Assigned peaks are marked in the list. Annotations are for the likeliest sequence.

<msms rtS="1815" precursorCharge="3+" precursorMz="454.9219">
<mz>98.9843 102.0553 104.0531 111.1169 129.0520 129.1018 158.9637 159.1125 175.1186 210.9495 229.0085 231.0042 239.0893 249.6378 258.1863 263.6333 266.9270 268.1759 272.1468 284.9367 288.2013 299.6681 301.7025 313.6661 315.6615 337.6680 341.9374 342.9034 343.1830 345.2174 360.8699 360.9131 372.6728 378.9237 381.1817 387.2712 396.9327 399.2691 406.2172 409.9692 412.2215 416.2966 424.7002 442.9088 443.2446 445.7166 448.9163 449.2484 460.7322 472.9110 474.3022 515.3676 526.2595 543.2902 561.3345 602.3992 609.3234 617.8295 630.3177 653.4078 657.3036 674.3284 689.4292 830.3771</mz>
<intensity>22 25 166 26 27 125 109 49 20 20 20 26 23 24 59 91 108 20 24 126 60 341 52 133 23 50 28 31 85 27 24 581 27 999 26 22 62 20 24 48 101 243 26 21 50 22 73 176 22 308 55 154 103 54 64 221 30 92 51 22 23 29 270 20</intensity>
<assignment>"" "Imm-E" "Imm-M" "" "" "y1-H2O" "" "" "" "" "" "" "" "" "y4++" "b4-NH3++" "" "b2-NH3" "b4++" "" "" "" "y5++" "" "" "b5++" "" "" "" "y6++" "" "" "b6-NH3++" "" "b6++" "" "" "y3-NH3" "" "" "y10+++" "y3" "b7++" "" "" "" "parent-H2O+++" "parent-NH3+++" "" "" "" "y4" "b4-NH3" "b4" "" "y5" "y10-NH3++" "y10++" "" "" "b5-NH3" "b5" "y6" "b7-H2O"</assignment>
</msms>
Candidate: KREEMSSVLRK
Reliability: 0.99
Calculated mass: 1361.7449 Da
Precursor error: -0.8 ppm
Matched intensity: 39%
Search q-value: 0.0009
Measured neutral mass: 1361.744 Da
Residues whose order the peaks leave open: R2-E4, L9-K11

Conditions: Derived from Arabidopsis thaliana. Experimental condition: material: seedling nuclei; time: 10 days old; genotype: DEK3 T313D-GFP (phospho-mimic); treatment: GFP immunoprecipitation; extract: anti-GFP pull-down of cross-linked nuclear extract. The digestion used trypsin. Instrument: Q Exactive, HCD.